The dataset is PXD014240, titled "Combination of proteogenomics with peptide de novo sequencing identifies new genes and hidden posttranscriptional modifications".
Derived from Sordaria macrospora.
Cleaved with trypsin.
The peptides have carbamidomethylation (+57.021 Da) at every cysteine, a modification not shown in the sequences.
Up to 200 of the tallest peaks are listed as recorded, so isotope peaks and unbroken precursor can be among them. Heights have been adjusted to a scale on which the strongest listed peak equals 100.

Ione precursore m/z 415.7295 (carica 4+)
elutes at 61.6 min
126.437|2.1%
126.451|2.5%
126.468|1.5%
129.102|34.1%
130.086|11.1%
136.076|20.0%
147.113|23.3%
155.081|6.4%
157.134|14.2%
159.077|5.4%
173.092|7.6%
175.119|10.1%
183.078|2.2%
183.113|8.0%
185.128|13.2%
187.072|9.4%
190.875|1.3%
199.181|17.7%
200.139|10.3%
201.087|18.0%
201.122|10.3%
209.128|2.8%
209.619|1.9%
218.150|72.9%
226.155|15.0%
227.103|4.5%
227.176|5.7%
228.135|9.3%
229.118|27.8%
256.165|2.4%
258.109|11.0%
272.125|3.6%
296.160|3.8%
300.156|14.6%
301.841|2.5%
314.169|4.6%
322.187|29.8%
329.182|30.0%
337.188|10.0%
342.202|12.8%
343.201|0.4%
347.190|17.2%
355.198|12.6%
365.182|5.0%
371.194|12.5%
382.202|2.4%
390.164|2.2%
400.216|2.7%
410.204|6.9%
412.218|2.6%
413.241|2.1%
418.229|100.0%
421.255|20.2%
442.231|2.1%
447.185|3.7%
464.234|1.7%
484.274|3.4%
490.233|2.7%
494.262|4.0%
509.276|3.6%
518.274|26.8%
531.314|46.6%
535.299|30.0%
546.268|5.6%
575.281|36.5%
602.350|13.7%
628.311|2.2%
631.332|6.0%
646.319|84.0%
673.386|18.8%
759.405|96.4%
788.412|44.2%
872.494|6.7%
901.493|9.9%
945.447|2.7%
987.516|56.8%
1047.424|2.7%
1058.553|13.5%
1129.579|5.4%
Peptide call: KPEYGALLDAAIAEAK, 99%
PTMs: none
Chemical formula: C75H122N18O24
Theoretical neutral mass: 1658.8879 Da
Mass error: +0.6 ppm
Intensity explained: 84%
Cleavages seen: 13 of 15
Taxon: Sordaria macrospora
Order taken from the database: K1-P2, Y4-G5
Fragment assignments:
ion	m/z
y4	418.229
b7	759.405
b6	646.319
y2	218.150
b9	987.516
y5	531.314
y8	788.412
b5	575.281
y1-H2O	129.102
y3-H2O	329.182
internal LD	229.118
y1	147.113
imm. Y	136.076
y7	673.386
internal AE	201.087
internal LL-CO	199.181
y3	347.190
b2	226.155
internal LDA	300.156
internal AL-CO	157.134
y6	602.350
b10	1058.553
internal AL	185.128
internal LLD	342.202
b3	355.198
internal LDAA	371.194
y1-NH3	130.086
internal DAA	258.109
y2-NH3	201.122
y2-H2O	200.139
b3-H2O	337.188
y9	901.493
internal DA	187.072
internal AE-CO	173.092
b8	872.494
internal LL	227.176
b11	1129.579
internal DA-CO	159.077
internal IAE	314.169
internal PE	227.103
b9++	494.262
internal IAE-H2O	296.160
internal PEYG	447.185
internal AEA	272.125
b2-NH3	209.128
y4-H2O	400.216
internal AAI	256.165
internal PEY	390.164
b6-H2O	628.311
internal AE-H2O	183.078
internal ALLD	413.241
y4++	209.619